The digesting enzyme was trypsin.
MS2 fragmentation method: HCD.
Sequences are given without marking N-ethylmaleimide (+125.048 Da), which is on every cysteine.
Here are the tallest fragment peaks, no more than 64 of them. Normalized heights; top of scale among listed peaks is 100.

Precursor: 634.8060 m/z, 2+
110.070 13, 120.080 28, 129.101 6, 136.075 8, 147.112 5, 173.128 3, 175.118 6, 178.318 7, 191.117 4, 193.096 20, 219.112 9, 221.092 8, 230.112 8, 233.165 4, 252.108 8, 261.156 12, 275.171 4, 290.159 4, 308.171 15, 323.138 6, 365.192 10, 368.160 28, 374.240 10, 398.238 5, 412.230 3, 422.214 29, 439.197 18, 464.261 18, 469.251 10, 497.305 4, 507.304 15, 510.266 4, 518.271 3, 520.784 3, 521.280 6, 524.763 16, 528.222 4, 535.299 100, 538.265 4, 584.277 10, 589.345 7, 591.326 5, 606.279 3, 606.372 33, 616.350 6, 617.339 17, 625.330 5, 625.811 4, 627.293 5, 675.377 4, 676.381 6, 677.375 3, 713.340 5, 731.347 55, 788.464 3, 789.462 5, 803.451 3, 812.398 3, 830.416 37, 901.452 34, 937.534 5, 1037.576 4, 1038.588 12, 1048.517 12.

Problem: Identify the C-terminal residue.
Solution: Residue: lysine (K).

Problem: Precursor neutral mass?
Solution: The m/z less the proton mass (1.00728), all multiplied by 2, is 1267.597 Da.

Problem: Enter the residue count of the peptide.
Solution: It has 12 residues.

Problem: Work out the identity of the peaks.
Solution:
110.07 → immonium H
120.08 → immonium F
129.10 → y1-18
136.08 → immonium Y
147.11 → y1
191.12 → int FA-28
193.10 → a2
219.11 → int FA
221.09 → b2
275.17 → y3
368.16 → b3
412.23 → y4
439.20 → b4
469.25 → y5
510.27 → a5
524.76 → y10^2
538.27 → b5
584.28 → y6
713.34 → y7-18
731.35 → y7
812.40 → y8-18
830.42 → y8
901.45 → y9
1048.52 → y10

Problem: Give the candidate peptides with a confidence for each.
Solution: GYFAVFDGHAGK
Match confidence: almost certain, 99%